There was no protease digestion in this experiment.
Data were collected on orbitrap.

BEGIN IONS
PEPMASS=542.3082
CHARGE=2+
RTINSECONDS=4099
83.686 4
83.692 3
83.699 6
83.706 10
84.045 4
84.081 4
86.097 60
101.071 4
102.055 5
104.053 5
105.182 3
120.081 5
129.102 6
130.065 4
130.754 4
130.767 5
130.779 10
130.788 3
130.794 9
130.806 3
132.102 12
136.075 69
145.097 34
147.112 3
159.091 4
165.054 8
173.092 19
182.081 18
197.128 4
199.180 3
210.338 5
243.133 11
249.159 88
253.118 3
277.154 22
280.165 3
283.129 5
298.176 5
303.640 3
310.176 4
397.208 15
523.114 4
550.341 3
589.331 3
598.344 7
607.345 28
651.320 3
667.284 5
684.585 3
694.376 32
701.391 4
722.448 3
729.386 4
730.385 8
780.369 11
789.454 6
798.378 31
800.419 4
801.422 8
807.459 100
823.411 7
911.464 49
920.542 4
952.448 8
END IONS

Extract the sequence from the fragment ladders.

Neutral precursor mass: 1082.602 Da, from m/z 542.3082 at charge 2+.

y ladder as read from the C-terminus, with water plus a proton (19.018) as the base:
y1 147.112: +128.094 = K
y2 310.176: +163.064 = Y
y3 397.208: +87.032 = S
y5 607.345: +210.137 = a gap consistent with L/I + P
y6 694.376: +87.031 = S
y7 807.459: +113.083 = L/I
y8 920.542: +113.083 = L/I
From the last y ion to the intact peptide (MH+): 163.07 = Y

What the steps support is YLLS<gap 210.137>SYK; they leave the rest open. L is written for L/I.

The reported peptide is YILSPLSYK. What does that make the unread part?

PL accounts for the 210.137 gap (calc. 210.137).
Peptide mass: 1082.601 Da (calculated).

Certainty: 99%
Ions assigned: 84.081 [immonium K-17], 86.097 [immonium L/I], 129.102 [y1-18], 136.075 [immonium Y], 147.112 [y1], 249.159 [a2], 277.154 [b2], 280.165 [internal LSP-18], 298.176 [internal LSP], 310.176 [y2], 397.208 [y3], 589.331 [y5-18], 607.345 [y5], 694.376 [y6], 789.454 [y7-18], 807.459 [y7], 920.542 [y8]